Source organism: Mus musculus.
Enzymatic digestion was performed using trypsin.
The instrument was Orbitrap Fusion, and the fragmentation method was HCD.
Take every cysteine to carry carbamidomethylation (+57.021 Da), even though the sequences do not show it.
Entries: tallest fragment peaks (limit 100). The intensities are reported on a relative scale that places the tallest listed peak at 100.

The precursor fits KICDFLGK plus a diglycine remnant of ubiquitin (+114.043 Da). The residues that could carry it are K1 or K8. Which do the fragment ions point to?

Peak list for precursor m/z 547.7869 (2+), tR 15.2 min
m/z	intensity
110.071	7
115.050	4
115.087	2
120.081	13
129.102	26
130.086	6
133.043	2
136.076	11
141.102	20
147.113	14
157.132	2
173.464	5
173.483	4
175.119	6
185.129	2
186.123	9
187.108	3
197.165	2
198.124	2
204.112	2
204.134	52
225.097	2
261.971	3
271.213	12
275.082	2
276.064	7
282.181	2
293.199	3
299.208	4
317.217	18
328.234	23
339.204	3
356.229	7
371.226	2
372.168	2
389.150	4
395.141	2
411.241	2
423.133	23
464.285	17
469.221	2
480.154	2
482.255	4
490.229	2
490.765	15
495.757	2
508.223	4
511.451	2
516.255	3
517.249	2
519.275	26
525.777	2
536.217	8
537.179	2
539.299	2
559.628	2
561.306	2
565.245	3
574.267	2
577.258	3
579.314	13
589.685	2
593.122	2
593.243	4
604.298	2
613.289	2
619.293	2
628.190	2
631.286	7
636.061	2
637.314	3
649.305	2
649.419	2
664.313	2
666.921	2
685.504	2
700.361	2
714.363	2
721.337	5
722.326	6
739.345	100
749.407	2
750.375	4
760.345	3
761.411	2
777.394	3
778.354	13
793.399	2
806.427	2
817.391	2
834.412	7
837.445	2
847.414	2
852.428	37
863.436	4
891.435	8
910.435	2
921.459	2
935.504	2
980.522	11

Agreement with y2 at 204.134, y6 at 739.345 and y7 at 852.428 is found for K1 but not for K8. It is on K1, making the peptide K[+114.0429]ICDFLGK.

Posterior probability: 0.99
Peak annotations: 120.08 = imm F, 129.10 = y1-H2O, 130.09 = y1-NH3, 133.04 = imm C(cam), 147.11 = y1, 186.12 = y2-H2O, 187.11 = y2-NH3, 204.13 = y2, 276.06 = CD internal, 299.21 = y3-H2O, 317.22 = y3, 328.23 = a2, 339.20 = b2-NH3, 356.23 = b2, 389.15 = ICD internal, 423.13 = CDF internal, 464.29 = y4, 516.26 = b3, 536.22 = ICDF internal, 561.31 = y5-H2O, 579.31 = y5, 631.29 = b4, 721.34 = y6-H2O, 739.35 = y6, 760.35 = b5-H2O, 778.35 = b5, 834.41 = y7-H2O, 852.43 = y7, 891.44 = b6